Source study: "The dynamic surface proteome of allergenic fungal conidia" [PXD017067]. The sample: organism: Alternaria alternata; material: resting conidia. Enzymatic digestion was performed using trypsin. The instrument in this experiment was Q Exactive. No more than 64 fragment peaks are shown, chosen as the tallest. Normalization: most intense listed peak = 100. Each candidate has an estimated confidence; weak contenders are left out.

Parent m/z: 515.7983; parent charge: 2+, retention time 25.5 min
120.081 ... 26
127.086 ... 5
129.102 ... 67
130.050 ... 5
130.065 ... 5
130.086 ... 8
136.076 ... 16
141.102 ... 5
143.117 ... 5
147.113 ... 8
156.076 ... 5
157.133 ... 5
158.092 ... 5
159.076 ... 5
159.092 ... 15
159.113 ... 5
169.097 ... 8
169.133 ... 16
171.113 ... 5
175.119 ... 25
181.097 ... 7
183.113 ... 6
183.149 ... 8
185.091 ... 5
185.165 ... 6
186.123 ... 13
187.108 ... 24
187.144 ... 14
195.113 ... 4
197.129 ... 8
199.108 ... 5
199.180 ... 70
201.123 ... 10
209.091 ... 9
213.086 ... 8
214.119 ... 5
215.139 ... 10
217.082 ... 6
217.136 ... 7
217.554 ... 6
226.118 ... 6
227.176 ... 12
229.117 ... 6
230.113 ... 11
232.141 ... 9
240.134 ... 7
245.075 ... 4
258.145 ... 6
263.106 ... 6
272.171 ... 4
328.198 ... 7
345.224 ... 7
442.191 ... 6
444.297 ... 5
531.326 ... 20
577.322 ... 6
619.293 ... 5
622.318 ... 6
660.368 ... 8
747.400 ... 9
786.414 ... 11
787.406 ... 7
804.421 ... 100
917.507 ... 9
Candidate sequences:
1. LIGSESVIGR 99%
PTMs: none | Calculated mass: 1029.5819 Da | Cleavages seen: 9 of 9 | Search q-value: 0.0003 | Protein match: Superoxide dismutase [Cu-Zn] (AA0117_g5184, A0A177DJQ0) | Location: 107-116 | Observed mass: 1029.582 Da | Order taken from the database: none
Fragment matches:
120.081 ... 26 (?)
127.086 ... 5 (?)
129.102 ... 67 (?)
130.050 ... 5 (?)
130.065 ... 5 (?)
130.086 ... 8 (?)
136.076 ... 16 (?)
141.102 ... 5 (?)
143.117 ... 5 (internal IG-CO)
147.113 ... 8 (?)
156.076 ... 5 (?)
157.133 ... 5 (?)
158.092 ... 5 (y1-NH3)
159.076 ... 5 (?)
159.092 ... 15 (?)
159.113 ... 5 (internal SV-CO)
169.097 ... 8 (internal SV-H2O)
169.133 ... 16 (?)
171.113 ... 5 (internal IG)
175.119 ... 25 (y1)
181.097 ... 7 (?)
183.113 ... 6 (?)
183.149 ... 8 (?)
185.091 ... 5 (?)
185.165 ... 6 (?)
186.123 ... 13 (?)
187.108 ... 24 (internal SV)
187.144 ... 14 (?)
195.113 ... 4 (?)
197.129 ... 8 (?)
199.108 ... 5 (?)
199.180 ... 70 (a2)
201.123 ... 10 (?)
209.091 ... 9 (?)
213.086 ... 8 (?)
214.119 ... 5 (?)
215.139 ... 10 (?)
217.082 ... 6 (internal SE)
217.136 ... 7 (?)
217.554 ... 6 (?)
226.118 ... 6 (?)
227.176 ... 12 (b2)
229.117 ... 6 (?)
230.113 ... 11 (?)
232.141 ... 9 (y2)
240.134 ... 7 (internal IGS-H2O)
245.075 ... 4 (?)
258.145 ... 6 (internal IGS)
263.106 ... 6 (?)
272.171 ... 4 (?)
328.198 ... 7 (y3-NH3)
345.224 ... 7 (y3)
442.191 ... 6 (?)
444.297 ... 5 (y4)
531.326 ... 20 (y5)
577.322 ... 6 (?)
619.293 ... 5 (?)
622.318 ... 6 (?)
660.368 ... 8 (y6)
747.400 ... 9 (y7)
786.414 ... 11 (y8-H2O)
787.406 ... 7 (?)
804.421 ... 100 (y8)
917.507 ... 9 (y9)